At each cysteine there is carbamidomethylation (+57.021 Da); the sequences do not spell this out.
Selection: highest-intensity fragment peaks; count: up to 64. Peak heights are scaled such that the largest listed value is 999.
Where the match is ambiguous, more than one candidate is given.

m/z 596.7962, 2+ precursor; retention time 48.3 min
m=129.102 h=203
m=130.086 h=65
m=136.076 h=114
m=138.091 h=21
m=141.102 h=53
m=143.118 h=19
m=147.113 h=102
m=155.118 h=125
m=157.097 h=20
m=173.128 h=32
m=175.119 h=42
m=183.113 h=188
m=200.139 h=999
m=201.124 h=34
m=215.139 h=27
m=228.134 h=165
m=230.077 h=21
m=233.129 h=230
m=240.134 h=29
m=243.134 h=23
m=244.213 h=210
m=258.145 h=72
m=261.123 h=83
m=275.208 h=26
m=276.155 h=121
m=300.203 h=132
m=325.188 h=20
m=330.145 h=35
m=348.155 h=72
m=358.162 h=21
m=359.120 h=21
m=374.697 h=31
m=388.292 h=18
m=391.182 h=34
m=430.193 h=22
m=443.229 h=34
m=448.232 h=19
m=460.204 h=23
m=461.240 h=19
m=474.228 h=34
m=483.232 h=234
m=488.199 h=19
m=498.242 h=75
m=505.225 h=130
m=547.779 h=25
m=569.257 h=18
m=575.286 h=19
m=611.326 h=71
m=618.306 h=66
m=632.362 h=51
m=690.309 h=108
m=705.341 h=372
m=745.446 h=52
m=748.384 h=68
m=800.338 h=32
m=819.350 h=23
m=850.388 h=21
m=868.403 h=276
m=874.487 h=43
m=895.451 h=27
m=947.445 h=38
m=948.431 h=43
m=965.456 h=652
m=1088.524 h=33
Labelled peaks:
147.113: y(1)
276.155: y(2)
391.182: y(3)
505.225: y(4)
618.306: y(5)
705.341: y(6)
868.403: y(7)
965.456: y(8)
483.232: y(8)++
228.134: b(2)
325.188: b(3)
575.286: b(5)
129.102: y(1)-H2O
130.086: y(1)-NH3
258.145: y(2)-H2O
488.199: y(4)-NH3
850.388: y(7)-H2O
947.445: y(8)-H2O
948.431: y(8)-NH3
474.228: y(8)-H2O++
200.139: a(2)
173.128: int. SI-CO
183.113: int. SI-H2O
201.124: int. SI
230.077: int. ND
233.129: int. PY-CO
261.123: int. PY
330.145: int. PYS-H2O
348.155: int. PYS
359.120: int. NDE
430.193: int. SIND
461.240: int. LPYS
690.309: int. PYSIND
136.076: immonium Y
Ranked matches: {"NLPYSINDEK": 0.99}
Modified residues: none
Formula: C52H81N13O19
Precursor error: +0.6 ppm
Intensity explained: 77%
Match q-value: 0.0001
From protein: Enhancer binding protein 2 (EBP2), putative (EHI_056380, C4M6Y8)
Species: Entamoeba histolytica
Measured neutral mass: 1191.578 Da
Order not fixed by the main ion series: N1-L2

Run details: The sample was obtained from Entamoeba histolytica HM-1:IMSS. The study asks which proteins bind the Rho small GTPase EhRacM, a negative regulator of macropinocytosis in Entamoeba histolytica. HA-tagged EhRacM and an empty HA vector (mock) were expressed in trophozoites, crosslinked, and immunoprecipitated with anti-HA. Three independent co-IP pairs were analysed by shotgun proteomics. Sample details: strain: HM-1:IMSS; material: trophozoites; genotype: empty vector (pEhEx-HA mock); treatment: DSP crosslinking; medium: BIS medium; extract: anti-HA co-immunoprecipitation eluate. The digestion used trypsin. The measurements were made on Orbitrap Fusion Lumos.